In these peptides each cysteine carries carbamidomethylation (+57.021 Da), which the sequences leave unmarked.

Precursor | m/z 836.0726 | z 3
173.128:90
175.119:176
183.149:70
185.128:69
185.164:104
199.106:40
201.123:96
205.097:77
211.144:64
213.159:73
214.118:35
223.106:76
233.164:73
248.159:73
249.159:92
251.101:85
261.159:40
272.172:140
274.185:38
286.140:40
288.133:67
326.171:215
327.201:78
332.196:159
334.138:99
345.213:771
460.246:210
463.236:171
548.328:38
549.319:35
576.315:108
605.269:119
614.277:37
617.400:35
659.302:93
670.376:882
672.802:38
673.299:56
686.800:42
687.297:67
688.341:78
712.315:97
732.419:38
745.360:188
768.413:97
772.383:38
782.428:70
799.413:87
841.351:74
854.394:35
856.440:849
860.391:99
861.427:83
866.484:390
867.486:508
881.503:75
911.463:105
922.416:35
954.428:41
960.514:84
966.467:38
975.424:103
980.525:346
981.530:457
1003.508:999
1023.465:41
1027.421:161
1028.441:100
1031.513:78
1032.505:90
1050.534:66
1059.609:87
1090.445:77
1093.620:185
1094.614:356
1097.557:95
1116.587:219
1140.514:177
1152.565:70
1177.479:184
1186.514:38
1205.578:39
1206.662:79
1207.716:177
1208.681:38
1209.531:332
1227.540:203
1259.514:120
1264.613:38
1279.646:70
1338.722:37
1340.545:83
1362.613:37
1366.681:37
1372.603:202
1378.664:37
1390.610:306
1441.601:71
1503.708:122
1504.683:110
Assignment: WTGVMHADEISYIFGEPLDPTK, confident
Modified residues: none; Theoretical neutral mass: 2505.1886 Da; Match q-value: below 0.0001; Source protein: Acetylcholinesterase (A0A7M7LV41); Protein positions: 565-586; Precursor neutral mass: 2505.196 Da; Residues the ladder does not order: W1-T2, G3-M5, A7-E9, P17-L18, T21-K22
Peaks accounted for: 173.13 int IS-CO; 183.15 int PL-CO; 199.11 int PT; 201.12 int IS; 205.10 int FG; 211.14 int PL; 223.11 int SY-CO; 233.16 int IF-CO; 248.16 y2; 251.10 int SY; 261.16 int IF; 288.13 b2; 326.17 int PLD; 327.20 y3-H2O; 334.14 int FGE; 345.21 y3; 460.25 y4; 605.27 b11-H2O²⁺; 614.28 b11²⁺; 670.38 y6; 686.80 b12-H2O²⁺; 687.30 b12-H2O²⁺ iso1; 712.32 b6; 799.41 y7; 854.39 b15²⁺; 856.44 y8; 966.47 y17²⁺; 1003.51 y9; 1023.47 y18-NH3²⁺; 1027.42 b9; 1116.59 y10; 1140.51 b10; 1209.53 b11-H2O; 1227.54 b11; 1279.65 y11; 1362.61 a12; 1366.68 y12; 1372.60 b12-H2O; 1390.61 b12; 1503.71 b13

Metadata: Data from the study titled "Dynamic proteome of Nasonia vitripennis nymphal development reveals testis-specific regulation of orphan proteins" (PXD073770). Source species: Nasonia vitripennis. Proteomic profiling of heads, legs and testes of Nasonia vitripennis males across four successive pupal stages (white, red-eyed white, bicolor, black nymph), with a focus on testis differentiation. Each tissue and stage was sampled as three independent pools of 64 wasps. Protein cleavage by trypsin. Instrument of acquisition: Q Exactive HF.